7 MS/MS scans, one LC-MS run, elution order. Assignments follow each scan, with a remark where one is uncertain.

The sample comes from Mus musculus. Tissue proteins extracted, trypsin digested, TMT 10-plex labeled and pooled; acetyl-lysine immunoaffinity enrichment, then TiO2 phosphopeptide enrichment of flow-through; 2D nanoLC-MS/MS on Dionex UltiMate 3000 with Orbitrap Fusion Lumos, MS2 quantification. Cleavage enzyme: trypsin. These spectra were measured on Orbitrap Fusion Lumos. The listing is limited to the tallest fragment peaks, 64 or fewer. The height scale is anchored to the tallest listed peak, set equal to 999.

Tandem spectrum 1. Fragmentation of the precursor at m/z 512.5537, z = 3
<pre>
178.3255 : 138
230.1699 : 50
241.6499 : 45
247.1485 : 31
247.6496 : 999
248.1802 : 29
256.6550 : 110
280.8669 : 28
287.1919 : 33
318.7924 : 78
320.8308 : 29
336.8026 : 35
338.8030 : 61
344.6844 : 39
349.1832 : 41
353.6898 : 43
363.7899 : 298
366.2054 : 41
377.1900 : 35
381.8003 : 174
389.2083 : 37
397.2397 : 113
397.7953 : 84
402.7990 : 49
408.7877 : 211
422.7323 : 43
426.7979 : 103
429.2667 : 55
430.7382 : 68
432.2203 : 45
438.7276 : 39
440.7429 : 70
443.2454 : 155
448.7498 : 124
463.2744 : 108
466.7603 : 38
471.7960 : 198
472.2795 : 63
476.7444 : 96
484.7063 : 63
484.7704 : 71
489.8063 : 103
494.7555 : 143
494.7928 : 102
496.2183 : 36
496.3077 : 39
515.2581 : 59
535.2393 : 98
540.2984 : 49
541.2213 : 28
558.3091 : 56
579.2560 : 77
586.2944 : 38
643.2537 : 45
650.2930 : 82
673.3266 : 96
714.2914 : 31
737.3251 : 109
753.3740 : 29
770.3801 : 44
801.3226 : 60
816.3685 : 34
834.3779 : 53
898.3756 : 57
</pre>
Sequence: [TMT6plex]-GSS[Phospho]PPSAM[Oxidation]M[Oxidation]SSR 0.70 / [TMT6plex]-GS[Phospho]SPPSAM[Oxidation]M[Oxidation]SSR 0.20
Positional isomers that this scan does not fully resolve.
Marked peaks under the best match:
whole tag	230.1699
b1+	287.1919
y3+	349.1832
y4-CH4SO+	432.2203
b3-H3PO4+	443.2454
y4+	496.2183
b4-H3PO4+	540.2984
b3+	541.2213
y5-CH4SO+	579.2560
y5+	643.2537
y6-CH4SO+	650.2930
y6+	714.2914
y7-CH4SO+	737.3251
y7+	801.3226
y8-CH4SO+	834.3779
y8+	898.3756

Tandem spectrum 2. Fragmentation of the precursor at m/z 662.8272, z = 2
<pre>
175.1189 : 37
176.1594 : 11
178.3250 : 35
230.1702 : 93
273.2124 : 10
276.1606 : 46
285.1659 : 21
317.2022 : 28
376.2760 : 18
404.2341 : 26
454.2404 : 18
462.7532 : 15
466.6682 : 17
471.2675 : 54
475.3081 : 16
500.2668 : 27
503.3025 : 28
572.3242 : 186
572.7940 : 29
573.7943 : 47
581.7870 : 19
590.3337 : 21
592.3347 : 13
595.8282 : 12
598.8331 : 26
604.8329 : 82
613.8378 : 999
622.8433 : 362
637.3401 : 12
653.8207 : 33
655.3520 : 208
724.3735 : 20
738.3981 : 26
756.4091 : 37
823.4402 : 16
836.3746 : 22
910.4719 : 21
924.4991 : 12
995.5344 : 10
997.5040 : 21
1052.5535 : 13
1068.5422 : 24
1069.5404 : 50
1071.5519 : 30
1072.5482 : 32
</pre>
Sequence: [TMT6plex]-SSVS[Phospho]PSPAAGR 0.95
PTMs: a TMT 6/10/11-plex tag on the N-terminus and phosphorylation on S4
Chemical formula: C49[13C]4H91N15[15N]O21P
Error: +0.9 ppm
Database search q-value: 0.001
Marked peaks:
y1+	175.1189
whole tag	230.1702
y3-H2O+	285.1659
b1+	317.2022
b2+	404.2341
y5-NH3+	454.2404
y5+	471.2675
a3+	475.3081
b3+	503.3025
b4-H3PO4+	572.3242
precursor-H3PO4++	613.8378
y7-H2O+	637.3401
precursor-H2O++	653.8207
y7+	655.3520
y8-H3PO4+	724.3735
b6-H3PO4+	756.4091
y9-H3PO4+	823.4402
b6-H2O+	836.3746
y10-H3PO4+	910.4719
b8-H3PO4+	924.4991
b9-H3PO4+	995.5344
b10-H3PO4+	1052.5535

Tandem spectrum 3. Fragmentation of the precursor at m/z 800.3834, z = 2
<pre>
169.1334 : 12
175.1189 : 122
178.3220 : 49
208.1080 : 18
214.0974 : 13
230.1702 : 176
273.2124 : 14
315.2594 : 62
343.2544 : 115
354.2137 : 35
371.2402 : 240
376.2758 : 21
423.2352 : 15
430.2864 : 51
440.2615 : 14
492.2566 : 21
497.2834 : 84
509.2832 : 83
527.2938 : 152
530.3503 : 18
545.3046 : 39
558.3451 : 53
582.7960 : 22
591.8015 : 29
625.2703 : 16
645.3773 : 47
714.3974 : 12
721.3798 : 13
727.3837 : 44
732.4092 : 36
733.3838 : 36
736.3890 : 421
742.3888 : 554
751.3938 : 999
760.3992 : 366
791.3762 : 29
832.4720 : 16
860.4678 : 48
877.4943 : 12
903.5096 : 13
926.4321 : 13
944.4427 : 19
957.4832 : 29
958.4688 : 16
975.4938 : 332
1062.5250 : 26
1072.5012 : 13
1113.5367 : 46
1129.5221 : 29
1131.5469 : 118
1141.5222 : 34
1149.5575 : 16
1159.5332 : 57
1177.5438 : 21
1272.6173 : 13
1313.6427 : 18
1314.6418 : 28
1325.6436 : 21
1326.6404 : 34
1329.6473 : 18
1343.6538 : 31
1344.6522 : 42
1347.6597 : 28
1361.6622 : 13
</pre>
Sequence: [TMT6plex]-LSQSSQDSS[Phospho]PVR 0.99
PTMs: a TMT 6/10/11-plex tag on the N-terminus and phosphorylation on S9
Chemical formula: C59[13C]4H108N18[15N]O27P
Error: +1.1 ppm
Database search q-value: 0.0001
Marked peaks:
y1+	175.1189
whole tag	230.1702
a1+	315.2594
b1+	343.2544
y3-NH3+	354.2137
y3+	371.2402
b2+	430.2864
y4-H3PO4+	440.2615
y5-H3PO4+	527.2938
a3+	530.3503
b3+	558.3451
y5+	625.2703
b4+	645.3773
b5-H2O+	714.3974
b5+	732.4092
precursor-H3PO4++	751.3938
precursor-H2O++	791.3762
a6+	832.4720
b6+	860.4678
y9-H3PO4+	944.4427
b7-H2O+	957.4832
b7-NH3+	958.4688
b7+	975.4938
b8+	1062.5250
y10-H3PO4+	1072.5012
b9-H3PO4+	1131.5469
y11-H3PO4+	1159.5332

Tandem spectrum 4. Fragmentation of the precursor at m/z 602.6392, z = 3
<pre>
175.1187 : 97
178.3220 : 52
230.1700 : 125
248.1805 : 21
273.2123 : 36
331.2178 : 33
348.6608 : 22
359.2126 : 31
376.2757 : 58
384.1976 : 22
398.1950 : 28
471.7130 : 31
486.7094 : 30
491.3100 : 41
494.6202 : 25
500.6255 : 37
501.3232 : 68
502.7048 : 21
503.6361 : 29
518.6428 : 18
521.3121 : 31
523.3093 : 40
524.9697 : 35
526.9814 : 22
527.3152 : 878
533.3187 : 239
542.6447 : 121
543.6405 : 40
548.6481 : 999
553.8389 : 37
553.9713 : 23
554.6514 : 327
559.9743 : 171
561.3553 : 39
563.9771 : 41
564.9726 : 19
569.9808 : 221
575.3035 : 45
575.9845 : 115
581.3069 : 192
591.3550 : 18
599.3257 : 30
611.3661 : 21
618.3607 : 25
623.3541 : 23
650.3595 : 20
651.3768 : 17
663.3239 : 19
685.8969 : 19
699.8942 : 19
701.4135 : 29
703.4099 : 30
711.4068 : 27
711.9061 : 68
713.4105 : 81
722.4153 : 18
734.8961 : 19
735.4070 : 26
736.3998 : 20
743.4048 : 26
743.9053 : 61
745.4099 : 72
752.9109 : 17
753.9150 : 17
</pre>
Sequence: [TMT6plex]-EM[Oxidation]IK[TMT6plex]S[Phospho]GM[Oxidation]NVAR 0.90
PTMs: a TMT 6/10/11-plex tag on the N-terminus, oxidation on M2, a TMT 6/10/11-plex tag on K4, phosphorylation on S5 and oxidation on M7
Chemical formula: C66[13C]8H131N18[15N]2O25PS2
Error: -1.4 ppm
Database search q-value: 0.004
Marked peaks:
y1+	175.1187
whole tag	230.1700
a1+	331.2178
b1+	359.2126
b5-H3PO4++	523.3093
precursor-H3PO4+++	569.9808
precursor-CH4SO+++	581.3069
y6-CH4SO+	599.3257
y6+	663.3239

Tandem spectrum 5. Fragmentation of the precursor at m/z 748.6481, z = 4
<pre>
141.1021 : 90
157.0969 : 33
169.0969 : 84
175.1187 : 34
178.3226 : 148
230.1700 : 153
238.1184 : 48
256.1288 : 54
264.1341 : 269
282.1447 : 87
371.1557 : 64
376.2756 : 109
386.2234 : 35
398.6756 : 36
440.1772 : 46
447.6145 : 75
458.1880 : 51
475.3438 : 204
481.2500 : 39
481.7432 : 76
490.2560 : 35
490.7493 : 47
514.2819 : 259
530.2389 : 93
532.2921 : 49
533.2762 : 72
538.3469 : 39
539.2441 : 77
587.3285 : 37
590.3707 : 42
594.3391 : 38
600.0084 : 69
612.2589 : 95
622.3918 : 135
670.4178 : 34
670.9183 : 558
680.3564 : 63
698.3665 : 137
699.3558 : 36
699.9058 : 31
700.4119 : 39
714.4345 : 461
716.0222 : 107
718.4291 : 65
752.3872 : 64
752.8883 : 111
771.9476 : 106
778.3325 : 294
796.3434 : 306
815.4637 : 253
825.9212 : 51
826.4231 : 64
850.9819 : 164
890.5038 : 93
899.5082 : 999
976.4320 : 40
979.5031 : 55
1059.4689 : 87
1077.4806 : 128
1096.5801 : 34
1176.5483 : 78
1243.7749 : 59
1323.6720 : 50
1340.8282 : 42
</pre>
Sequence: [TMT6plex]-SS[Phospho]QPSPTTVPASDSPPAK[TMT6plex]QDVK[TMT6plex] 0.70 / [TMT6plex]-S[Phospho]SQPSPTTVPASDSPPAK[TMT6plex]QDVK[TMT6plex] 0.25 / [TMT6plex]-SSQPS[Phospho]PTTVPASDSPPAK[TMT6plex]QDVK[TMT6plex] 0.05
Positional isomers that this scan does not fully resolve.
Marked peaks under the best match:
int(PA-CO)	141.1021
int(PA)	169.0969
whole tag	230.1700
int(PAS-H2O)	238.1184
int(PAS)	256.1288
int(PSP-H2O)	264.1341
int(PSP)	282.1447
int(PASD)	371.1557
y1+	376.2756
b2-H3PO4+	386.2234
y8+++	447.6145
int(PASDS)	458.1880
y2+	475.3438
b3-H3PO4+	514.2819
y5++	538.3469
y3+	590.3707
y13+++	600.0084
b3+	612.2589
y7++	622.3918
y8++	670.9183
b5-H3PO4+	698.3665
y4-H2O+	700.4119
y9++	714.4345
y4+	718.4291
y10++	771.9476
b5-H2O+	778.3325
b5+	796.3434
y11++	815.4637
y12++	850.9819
y13-H2O++	890.5038
y13++	899.5082
b7-H2O+	976.4320
b8-H2O+	1077.4806
b9-H3PO4+	1096.5801
b9-H2O+	1176.5483
y7+	1243.7749
y8+	1340.8282

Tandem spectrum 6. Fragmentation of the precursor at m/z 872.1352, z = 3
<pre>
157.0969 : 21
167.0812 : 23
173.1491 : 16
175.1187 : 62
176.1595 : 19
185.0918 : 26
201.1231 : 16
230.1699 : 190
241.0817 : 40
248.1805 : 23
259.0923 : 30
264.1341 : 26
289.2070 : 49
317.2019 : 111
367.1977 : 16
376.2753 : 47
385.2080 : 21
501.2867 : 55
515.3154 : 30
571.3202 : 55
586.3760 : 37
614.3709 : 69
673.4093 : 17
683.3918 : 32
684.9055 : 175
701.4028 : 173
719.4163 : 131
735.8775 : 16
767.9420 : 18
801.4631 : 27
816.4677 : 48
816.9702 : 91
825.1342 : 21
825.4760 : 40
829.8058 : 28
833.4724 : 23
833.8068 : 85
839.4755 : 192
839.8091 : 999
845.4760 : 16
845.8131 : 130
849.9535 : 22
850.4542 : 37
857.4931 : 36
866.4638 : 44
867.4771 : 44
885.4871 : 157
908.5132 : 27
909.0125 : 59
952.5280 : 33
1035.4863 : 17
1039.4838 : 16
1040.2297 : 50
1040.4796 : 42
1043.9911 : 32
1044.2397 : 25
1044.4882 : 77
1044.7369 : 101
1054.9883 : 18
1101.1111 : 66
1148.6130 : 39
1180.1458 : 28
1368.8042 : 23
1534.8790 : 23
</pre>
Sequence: [TMT6plex]-SPSLSPSPPS[Phospho]PIEK[TMT6plex]TPLGER 0.99
PTMs: a TMT 6/10/11-plex tag on the N-terminus, phosphorylation on S10 and a TMT 6/10/11-plex tag on K14
Chemical formula: C107[13C]8H191N26[15N]2O38P
Error: +0.6 ppm
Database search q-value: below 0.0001
Marked peaks:
y1+	175.1187
whole tag	230.1699
a1+	289.2070
b1+	317.2019
int(PSLS)	385.2080
b3+	501.2867
y7++	515.3154
y5+	571.3202
a4+	586.3760
b4+	614.3709
a5+	673.4093
b5-H2O+	683.3918
y10++	684.9055
b5+	701.4028
y11-H3PO4++	719.4163
y12-H3PO4++	767.9420
y13-H3PO4++	816.4677
y13-H3PO4++ isotope	816.9702
precursor-H3PO4+++	839.4755
a7+	857.4931
precursor-NH3+++	866.4638
b7-H2O+	867.4771
b7+	885.4871
y15-H3PO4++	908.5132
b10-H3PO4+	1148.6130
y10+	1368.8042
y12-H3PO4+	1534.8790

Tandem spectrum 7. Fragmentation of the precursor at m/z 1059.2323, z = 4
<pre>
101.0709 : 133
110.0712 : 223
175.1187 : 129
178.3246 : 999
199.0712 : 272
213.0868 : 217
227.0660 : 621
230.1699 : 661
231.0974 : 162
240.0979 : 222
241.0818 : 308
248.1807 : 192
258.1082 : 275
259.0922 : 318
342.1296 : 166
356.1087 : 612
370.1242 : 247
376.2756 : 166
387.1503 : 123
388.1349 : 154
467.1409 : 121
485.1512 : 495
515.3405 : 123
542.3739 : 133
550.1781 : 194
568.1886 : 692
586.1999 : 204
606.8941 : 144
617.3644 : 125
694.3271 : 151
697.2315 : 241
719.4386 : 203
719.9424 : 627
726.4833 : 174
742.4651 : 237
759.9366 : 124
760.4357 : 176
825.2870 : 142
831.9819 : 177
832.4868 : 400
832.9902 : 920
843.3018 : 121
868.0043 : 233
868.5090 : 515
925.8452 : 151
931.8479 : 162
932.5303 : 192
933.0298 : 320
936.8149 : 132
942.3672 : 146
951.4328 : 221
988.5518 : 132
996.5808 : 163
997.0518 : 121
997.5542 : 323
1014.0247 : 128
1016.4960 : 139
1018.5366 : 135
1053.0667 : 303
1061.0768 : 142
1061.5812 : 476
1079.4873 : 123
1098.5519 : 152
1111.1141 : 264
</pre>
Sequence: [Acetyl]-S[Phospho]DEETEQVEEEAQEEEVQEEAPEPEEK[TMT6plex]PRPK[TMT6plex] 0.99
PTMs: acetylation on the N-terminus, phosphorylation on S1, a TMT 6/10/11-plex tag on K27 and a TMT 6/10/11-plex tag on K31
Chemical formula: C168[13C]8H276N41[15N]2O75P
Error: -1.2 ppm
Marked peaks:
imm(Q)	101.0709
int(ET-H2O)	213.0868
b2-H3PO4+	227.0660
whole tag	230.1699
int(ET)	231.0974
int(EQ-H2O)	240.0979
int(EE-H2O)	241.0818
int(EQ)	258.1082
int(EE)	259.0922
b3-H3PO4+	356.1087
int(EEE-H2O)	370.1242
y1+	376.2756
int(QEE)	387.1503
int(EEE)	388.1349
b4-H3PO4+	485.1512
y5++	542.3739
b5-H3PO4+	586.1999
y6++	606.8941
y8++	719.9424
y4+	726.4833
y10++	832.9902
b7-H3PO4+	843.3018
y11++	868.5090
y12++	933.0298
b8-H3PO4+	942.3672
y13-H2O++	988.5518
y13++	997.5542
y14-NH3++	1053.0667
y14++	1061.5812
y24+++	1098.5519
y15++	1111.1141